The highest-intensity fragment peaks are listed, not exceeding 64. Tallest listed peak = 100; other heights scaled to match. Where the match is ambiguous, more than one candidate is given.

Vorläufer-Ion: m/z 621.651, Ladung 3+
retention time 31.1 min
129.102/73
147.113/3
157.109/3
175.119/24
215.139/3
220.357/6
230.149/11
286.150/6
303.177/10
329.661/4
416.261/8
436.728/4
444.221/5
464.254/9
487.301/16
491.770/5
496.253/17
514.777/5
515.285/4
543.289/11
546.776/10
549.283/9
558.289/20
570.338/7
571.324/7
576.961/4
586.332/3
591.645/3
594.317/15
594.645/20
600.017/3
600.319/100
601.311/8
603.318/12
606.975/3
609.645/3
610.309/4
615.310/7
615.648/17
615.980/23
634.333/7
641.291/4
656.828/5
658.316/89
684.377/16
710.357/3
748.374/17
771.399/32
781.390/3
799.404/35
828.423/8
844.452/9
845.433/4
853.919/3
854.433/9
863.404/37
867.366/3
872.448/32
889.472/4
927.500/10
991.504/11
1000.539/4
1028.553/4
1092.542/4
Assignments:
175.12 y(1)
303.18 y(2)
416.26 y(3)
487.30 y(4)
634.33 y(5)
748.37 y(6)
863.40 y(7)
991.50 y(8)
496.25 y(8)++
1092.54 y(9)
546.78 y(9)++
603.32 y(10)++
853.92 y(15)++
286.15 b(2)
444.22 b(4)
543.29 b(5)
658.32 b(6)
329.66 b(6)++
771.40 b(7)
872.45 b(8)
436.73 b(8)++
1000.54 b(9)
558.29 b(10)++
615.31 b(11)++
157.11 y(1)-H2O
570.34 y(5)-CH4SO
684.38 y(6)-CH4SO
799.40 y(7)-CH4SO
927.50 y(8)-CH4SO
464.25 y(8)-CH4SO++
1028.55 y(9)-CH4SO
514.78 y(9)-CH4SO++
594.32 y(10)-H2O++
641.29 b(6)-NH3
854.43 b(8)-H2O
491.77 b(9)-H2O++
549.28 b(10)-H2O++
844.45 a(8)
600.32 precursor-CH4SO+++
615.65 precursor-H2O+++
615.98 precursor-NH3+++
215.14 internal LT
230.15 internal TK
Ranked matches: {"RETGVDLTKDNM[+15.9949]ALQR": "99%"}
Modifications: oxidation on M12 | Explained intensity: 80% | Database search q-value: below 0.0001 | Organism: Homo sapiens | Observed mass: 1861.931 Da

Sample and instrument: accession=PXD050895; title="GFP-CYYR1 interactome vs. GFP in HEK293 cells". Biological source: Homo sapiens. GFP-Trap pull-down from transfected HEK293 lysates, on-bead trypsin/LysC digestion, C18 StageTip desalting; nanoLC (50 cm C18, 91 min gradient) on Q Exactive HF-X, data-dependent top-20 HCD, label-free quantification. Recorded for this sample: strain: HEK293; material: cell lysate; extract: GFP-Trap affinity pull-down. Peptides were generated by digestion with trypsin. The instrument was Q Exactive HF-X, and the fragmentation method was HCD.